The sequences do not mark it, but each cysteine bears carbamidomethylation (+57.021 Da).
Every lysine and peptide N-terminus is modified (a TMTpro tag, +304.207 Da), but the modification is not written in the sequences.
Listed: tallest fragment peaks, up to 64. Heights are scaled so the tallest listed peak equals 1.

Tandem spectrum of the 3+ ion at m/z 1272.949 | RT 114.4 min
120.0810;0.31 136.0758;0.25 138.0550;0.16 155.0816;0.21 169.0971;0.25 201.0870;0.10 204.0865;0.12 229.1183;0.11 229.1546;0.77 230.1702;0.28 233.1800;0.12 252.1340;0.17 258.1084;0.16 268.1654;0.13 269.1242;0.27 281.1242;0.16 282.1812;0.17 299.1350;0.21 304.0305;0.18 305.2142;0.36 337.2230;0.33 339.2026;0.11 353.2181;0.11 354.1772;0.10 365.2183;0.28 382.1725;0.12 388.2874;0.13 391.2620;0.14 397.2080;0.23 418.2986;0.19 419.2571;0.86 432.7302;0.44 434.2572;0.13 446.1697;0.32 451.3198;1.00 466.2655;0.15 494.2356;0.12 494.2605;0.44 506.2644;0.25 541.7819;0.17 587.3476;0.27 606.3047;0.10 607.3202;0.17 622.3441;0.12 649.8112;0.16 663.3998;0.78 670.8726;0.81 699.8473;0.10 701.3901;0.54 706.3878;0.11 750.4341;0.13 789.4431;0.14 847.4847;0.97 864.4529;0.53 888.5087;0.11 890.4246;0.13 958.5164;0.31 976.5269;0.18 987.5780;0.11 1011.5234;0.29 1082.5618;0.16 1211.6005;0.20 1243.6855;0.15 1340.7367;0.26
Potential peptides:
- NPANYFAEVEQM[Oxidation]AFDPSNMPPGIEPSPDK (confidence 65%)
- NPANYFAEVEQMAFDPSNM[Oxidation]PPGIEPSPDK (confidence 30%)
Positional isomers that this scan does not fully resolve.
Protein's organism: Rattus norvegicus
Ion assignments, taking the likeliest candidate: 120.0810 [F immonium] | 136.0758 [Y immonium] | 155.0816 [int. PG] | 169.0971 [int. PA] | 201.0870 [int. AE] | 229.1183 [int. EV] | 252.1340 [int. PPG] | 258.1084 [int. EQ] | 268.1654 [int. PGI] | 281.1242 [int. PSN-H2O] | 299.1350 [int. PSN] | 305.2142 [intact tag] | 365.2183 [int. PPGI] | 391.2620 [a1] | 397.2080 [int. PGIE] | 419.2571 [b1] | 451.3198 [y1] | 494.2605 [int. PPGIE] | 587.3476 [b3] | 622.3441 [y9++] | 663.3998 [y3] | 670.8726 [y10++] | 701.3901 [b4] | 750.4341 [y4] | 847.4847 [y5] | 864.4529 [b5] | 958.5164 [y6-H2O] | 976.5269 [y6] | 1011.5234 [b6] | 1082.5618 [b7] | 1211.6005 [b8] | 1243.6855 [y9] | 1340.7367 [y10]

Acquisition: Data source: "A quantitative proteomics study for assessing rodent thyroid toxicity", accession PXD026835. The origin of the sample is Rattus norvegicus. Conditions of this sample: strain: Wistar (RjHan:WI), male; material: liver; fraction: 2. The proteins underwent trypsin digestion. These are HCD spectra acquired on Q Exactive HF.